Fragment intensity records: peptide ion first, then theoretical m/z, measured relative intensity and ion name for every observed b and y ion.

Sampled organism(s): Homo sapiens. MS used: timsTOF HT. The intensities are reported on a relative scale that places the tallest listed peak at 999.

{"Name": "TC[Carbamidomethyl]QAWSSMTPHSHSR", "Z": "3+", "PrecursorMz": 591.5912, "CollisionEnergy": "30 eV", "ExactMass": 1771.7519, "mz_values": [399.21,461.18,486.24,520.24,563.76,623.30,656.80,692.31,720.35,756.34,821.40,952.44,1039.47,1126.51], "intensity_values": [288,423,495,936,261,612,522,999,774,432,657,729,306,702], "ann": ["y(3)+","b(4)+","y(4)+","y(9)++","y(10)++","y(5)+","y(11)++","y(12)++","y(6)+","y(13)++","y(7)+","y(8)+","y(9)+","y(10)+"]}

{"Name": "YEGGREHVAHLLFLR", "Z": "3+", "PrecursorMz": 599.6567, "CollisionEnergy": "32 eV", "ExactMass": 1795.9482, "mz_values": [399.75,415.18,435.27,464.72,500.24,548.36,553.34,563.26,568.77,625.31,661.44,681.85,692.30,752.93,755.38,798.50,817.45,829.36,869.54,928.43,999.46], "intensity_values": [244,139,514,151,279,999,273,195,174,410,555,180,90,148,244,221,290,122,200,163,215], "ann": ["y(6)++","b(7)++","y(3)+","b(8)++","b(9)++","y(4)+","y(9)++","b(5)+","b(10)++","b(11)++","y(5)+","b(12)++","b(6)+","y(13)++","b(13)++","y(6)+","y(14)++","b(7)+","y(7)+","b(8)+","b(9)+"]}

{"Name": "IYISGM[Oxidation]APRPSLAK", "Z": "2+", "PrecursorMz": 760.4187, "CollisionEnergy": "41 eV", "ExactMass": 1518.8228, "mz_values": [277.15,390.24,477.27,515.32,534.29,671.42,681.33,768.47,839.51,986.55,1043.57,1130.60,1243.68], "intensity_values": [585,889,840,597,353,414,451,536,426,731,767,999,828], "ann": ["b(2)+","b(3)+","b(4)+","y(5)+","b(5)+","y(6)+","b(6)+","y(7)+","y(8)+","y(9)+","y(10)+","y(11)+","y(12)+"]}

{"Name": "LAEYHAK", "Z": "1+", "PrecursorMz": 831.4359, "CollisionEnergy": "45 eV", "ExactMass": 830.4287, "mz_values": [355.21,477.23,518.27,614.29,647.31,685.33], "intensity_values": [621,792,731,938,999,366], "ann": ["y(3)+","b(4)+","y(4)+","b(5)+","y(5)+","b(6)+"]}

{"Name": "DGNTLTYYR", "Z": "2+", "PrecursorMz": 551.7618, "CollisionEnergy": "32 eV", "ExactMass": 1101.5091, "mz_values": [287.10,338.18,388.15,501.25,602.28,602.29,715.38,816.43], "intensity_values": [642,596,688,496,847,999,675,503], "ann": ["b(3)+","y(2)+","b(4)+","y(3)+","b(6)+","y(4)+","y(5)+","y(6)+"]}

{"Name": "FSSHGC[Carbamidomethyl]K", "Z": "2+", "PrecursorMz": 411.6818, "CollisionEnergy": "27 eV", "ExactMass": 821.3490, "mz_values": [364.16,501.22,588.26,675.29,676.25], "intensity_values": [496,388,798,999,510], "ann": ["y(3)+","y(4)+","y(5)+","y(6)+","b(6)+"]}

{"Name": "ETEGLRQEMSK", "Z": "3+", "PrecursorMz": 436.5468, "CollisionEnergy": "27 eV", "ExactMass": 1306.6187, "mz_values": [234.14,365.19,389.70,446.24,474.75,494.23,539.27,589.80,622.29,686.35,778.39,814.41,891.47,943.45,948.49,1077.54], "intensity_values": [178,254,363,266,999,86,525,395,105,55,137,221,80,57,113,45], "ann": ["y(2)+","y(3)+","y(6)++","y(7)++","y(8)++","y(4)+","y(9)++","y(10)++","y(5)+","b(6)+","y(6)+","b(7)+","y(7)+","b(8)+","y(8)+","y(9)+"]}

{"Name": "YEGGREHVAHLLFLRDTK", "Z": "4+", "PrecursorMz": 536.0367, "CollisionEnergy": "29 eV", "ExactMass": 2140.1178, "mz_values": [248.16,350.13,500.24,568.77,571.84,607.36,632.37,779.44,829.36,892.53,928.43,999.46,1005.61], "intensity_values": [999,402,675,986,571,675,636,726,558,493,532,480,804], "ann": ["y(2)+","b(3)+","b(9)++","b(10)++","y(9)++","y(10)++","y(5)+","y(6)+","b(7)+","y(7)+","b(8)+","b(9)+","y(8)+"]}

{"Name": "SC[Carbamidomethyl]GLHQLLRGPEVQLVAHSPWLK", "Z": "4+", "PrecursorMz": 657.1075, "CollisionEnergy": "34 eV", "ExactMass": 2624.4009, "mz_values": [305.09,384.21,419.73,446.28,525.81,543.33,555.23,561.80,589.84,630.36,674.84,683.29,724.38,752.42,767.42,780.93,788.41,838.46,844.95,894.48,930.00,937.53,972.06,998.53,1042.05,1050.61,1104.62,1122.58,1183.61], "intensity_values": [681,401,535,185,445,375,356,808,547,375,617,229,611,242,999,872,414,649,426,344,369,382,223,267,191,420,197,242,439], "ann": ["b(3)+","y(6)++","y(7)++","y(3)+","y(9)++","y(4)+","b(5)+","b(10)++","y(10)++","y(5)+","b(12)++","b(6)+","b(13)++","y(13)++","y(6)+","y(14)++","b(14)++","y(7)+","b(15)++","b(16)++","b(17)++","y(8)+","y(17)++","b(18)++","b(19)++","y(9)+","y(19)++","b(10)+","b(21)++"]}

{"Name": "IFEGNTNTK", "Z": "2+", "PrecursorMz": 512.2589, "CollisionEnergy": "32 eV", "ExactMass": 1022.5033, "mz_values": [362.20,463.25,577.29,634.32,763.36,910.43], "intensity_values": [181,246,154,830,999,572], "ann": ["y(3)+","y(4)+","y(5)+","y(6)+","y(7)+","y(8)+"]}

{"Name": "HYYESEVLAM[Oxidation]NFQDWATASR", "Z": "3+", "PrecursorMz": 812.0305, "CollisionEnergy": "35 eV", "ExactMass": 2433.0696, "mz_values": [262.15,434.24,454.69,464.19,505.27,511.23,541.26,546.75,593.24,598.28,620.27,671.80,691.35,707.31,750.83,806.38,809.31,813.39,872.37,908.38,934.44,965.41,1000.93,1021.46,1051.45,1081.51,1092.50,1195.55,1342.58,1413.62], "intensity_values": [333,247,306,140,387,628,548,666,537,301,414,263,414,274,269,516,322,156,489,188,467,311,408,999,414,435,317,226,166,263], "ann": ["y(2)+","y(4)+","b(7)++","b(3)+","y(5)+","b(8)++","y(9)++","b(9)++","b(4)+","y(10)++","b(10)++","y(11)++","y(6)+","y(12)++","b(12)++","y(7)+","b(6)+","y(14)++","b(14)++","b(7)+","y(8)+","b(15)++","b(16)++","b(8)+","b(17)++","y(9)+","b(9)+","y(10)+","y(11)+","y(12)+"]}